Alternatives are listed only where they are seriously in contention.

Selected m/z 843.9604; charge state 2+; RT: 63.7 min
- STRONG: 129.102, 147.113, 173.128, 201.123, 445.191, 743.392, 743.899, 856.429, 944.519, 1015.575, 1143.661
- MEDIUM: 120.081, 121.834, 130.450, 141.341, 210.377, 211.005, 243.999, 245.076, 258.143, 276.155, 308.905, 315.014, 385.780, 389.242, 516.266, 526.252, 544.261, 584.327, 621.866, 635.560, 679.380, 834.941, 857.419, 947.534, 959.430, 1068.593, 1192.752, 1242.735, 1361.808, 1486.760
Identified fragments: 129.10 is y1-18, 147.11 is y1, 173.13 is a2, 201.12 is b2, 245.08 is int(ED), 258.14 is y2-18, 276.16 is y2, 389.24 is y3, 445.19 is b4, 516.27 is a5, 526.25 is b5-18, 544.26 is b5, 621.87 is y11^2, 679.38 is y12^2, 743.39 is b7, 743.90 is y13^2, 856.43 is b8, 944.52 is y8, 1015.58 is y9, 1068.59 is b10, 1143.66 is y10, 1242.74 is y11
Interpretation: TVEDVKAP[Oxidation]VIETIEK
How sure: good, 85%
Alternative assignments: none
PTMs: oxidation on P8 | Formula: C74H127N17O27 | Theoretical neutral mass: 1685.9087 Da | Error: -1.5 ppm | Explained intensity: 72% | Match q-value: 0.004

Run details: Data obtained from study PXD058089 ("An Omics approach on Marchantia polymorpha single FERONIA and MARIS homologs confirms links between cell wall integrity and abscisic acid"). Sampled organism(s): Marchantia polymorpha. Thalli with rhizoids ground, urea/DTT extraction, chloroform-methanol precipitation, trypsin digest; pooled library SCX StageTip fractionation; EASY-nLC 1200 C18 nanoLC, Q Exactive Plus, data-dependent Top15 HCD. The sample: run type: fraction series; material: thallus with rhizoids; pooled conditions: Tak-1, Tak-2, Mpfer-1, Mpmri-1; extract: strong cation exchange fractionation; fraction: SCX fraction 6. Proteins were proteolysed with trypsin. Precursors were fragmented using HCD; instrument: Q Exactive Plus.